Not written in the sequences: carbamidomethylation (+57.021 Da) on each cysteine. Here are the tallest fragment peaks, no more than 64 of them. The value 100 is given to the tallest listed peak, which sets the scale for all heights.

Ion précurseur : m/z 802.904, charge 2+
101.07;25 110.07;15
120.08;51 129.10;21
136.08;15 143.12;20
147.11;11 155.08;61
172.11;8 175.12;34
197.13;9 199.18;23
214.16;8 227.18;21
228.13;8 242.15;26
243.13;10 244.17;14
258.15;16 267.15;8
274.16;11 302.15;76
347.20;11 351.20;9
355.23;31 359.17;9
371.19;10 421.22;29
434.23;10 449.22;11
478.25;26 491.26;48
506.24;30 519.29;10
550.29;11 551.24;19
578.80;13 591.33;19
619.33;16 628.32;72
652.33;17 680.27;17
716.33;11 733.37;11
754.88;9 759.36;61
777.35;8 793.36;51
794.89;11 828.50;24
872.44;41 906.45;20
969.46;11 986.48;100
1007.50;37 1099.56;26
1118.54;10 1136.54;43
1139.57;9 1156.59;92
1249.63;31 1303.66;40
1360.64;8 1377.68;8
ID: PGFFGINLMHGSATR (confidence 99%)
Mods: none
Calculated monoisotopic mass: 1603.7929 Da
Matched intensity: 61%
Bond coverage: 12 of 14
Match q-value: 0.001
Termini: one end was not made by the enzyme
Stretches of unproven order: P1-G2, A13-T14
Explained peaks: 175.12: y1 | 347.20: y3 | 434.23: y4 | 491.26: y5 | 628.32: y6 | 759.36: y7 | 872.44: y8 | 986.48: y9 | 1099.56: y10 | 550.29: y10^2 | 1156.59: y11 | 578.80: y11^2 | 1303.66: y12 | 652.33: y12^2 | 155.08: b2 | 302.15: b3 | 449.22: b4 | 506.24: b5 | 619.33: b6 | 733.37: b7 | 969.46: y9-NH3 | 274.16: a3 | 421.22: a4 | 478.25: a5 | 591.33: a6 | 228.13: internal IN | 359.17: internal NLM | 110.07: imm. H | 120.08: imm. F

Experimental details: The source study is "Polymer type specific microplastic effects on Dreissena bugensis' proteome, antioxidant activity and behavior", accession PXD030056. The sample comes from Dreissena rostriformis bugensis. Sample conditions: material: digestive gland. Enzyme used for proteolysis: trypsin. The mass spectrometer used for acquisition was Q Exactive HF-X.